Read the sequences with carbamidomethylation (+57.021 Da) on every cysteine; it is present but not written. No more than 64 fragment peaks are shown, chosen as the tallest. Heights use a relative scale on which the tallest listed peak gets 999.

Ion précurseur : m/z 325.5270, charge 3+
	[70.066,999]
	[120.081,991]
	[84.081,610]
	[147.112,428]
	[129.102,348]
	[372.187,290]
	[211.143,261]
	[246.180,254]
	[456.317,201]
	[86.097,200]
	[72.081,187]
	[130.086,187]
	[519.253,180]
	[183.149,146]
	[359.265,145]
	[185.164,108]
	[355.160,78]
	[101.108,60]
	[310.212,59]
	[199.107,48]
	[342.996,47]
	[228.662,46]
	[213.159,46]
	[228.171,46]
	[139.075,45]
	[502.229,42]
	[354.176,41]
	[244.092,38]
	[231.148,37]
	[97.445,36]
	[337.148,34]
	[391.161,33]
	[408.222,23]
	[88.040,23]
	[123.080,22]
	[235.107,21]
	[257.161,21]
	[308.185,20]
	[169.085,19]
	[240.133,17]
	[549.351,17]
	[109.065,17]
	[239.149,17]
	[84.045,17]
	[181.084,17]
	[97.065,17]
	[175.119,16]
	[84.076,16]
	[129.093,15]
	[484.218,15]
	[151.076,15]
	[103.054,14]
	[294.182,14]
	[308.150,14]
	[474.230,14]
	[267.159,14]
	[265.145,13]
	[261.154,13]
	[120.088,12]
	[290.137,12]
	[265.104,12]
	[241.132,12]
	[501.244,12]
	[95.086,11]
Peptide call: KQDFPLVK
Confidence in the match: secure
Modifications: none | Formula: C46H75N11O12 | Intensity explained: 90% | Cleavages seen: 6 of 7 | Protein's organism: Mus musculus | Order taken from the database: K1-Q2
Fragment matches: 70.066 = imm(P); 72.081 = imm(V); 84.045 = imm(Q-NH3); 84.081 = imm(K-NH3); 86.097 = imm(L/I); 88.040 = imm(D); 101.108 = a1+; 120.081 = b2-H2O++; 129.102 = y1-H2O+; 130.086 = y1-NH3+; 147.112 = y1+; 183.149 = int PL-CO; 185.164 = int LV-CO; 211.143 = int PL; 213.159 = int LV; 228.171 = y2-H2O+; 228.662 = y4++; 239.149 = b2-H2O+; 240.133 = b2-NH3+; 244.092 = int QD; 246.180 = y2+; 257.161 = b2+; 310.212 = int PLV; 354.176 = b3-H2O+; 355.160 = b3-NH3+; 359.265 = y3+; 372.187 = b3+; 391.161 = int QDF; 456.317 = y4+; 501.244 = b4-H2O+; 502.229 = b4-NH3+; 519.253 = b4+

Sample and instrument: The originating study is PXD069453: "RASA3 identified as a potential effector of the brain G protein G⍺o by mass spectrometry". This sample is of Mus musculus origin. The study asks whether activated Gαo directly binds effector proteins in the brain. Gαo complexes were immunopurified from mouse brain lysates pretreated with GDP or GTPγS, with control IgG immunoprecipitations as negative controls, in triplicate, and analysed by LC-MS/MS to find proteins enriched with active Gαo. Recorded for this sample: material: whole brain lysate immunoprecipitate; treatment: control IgG IP; extract: gel plug in-gel tryptic digest. The digest was prepared with trypsin. These are HCD spectra acquired on Q Exactive Plus.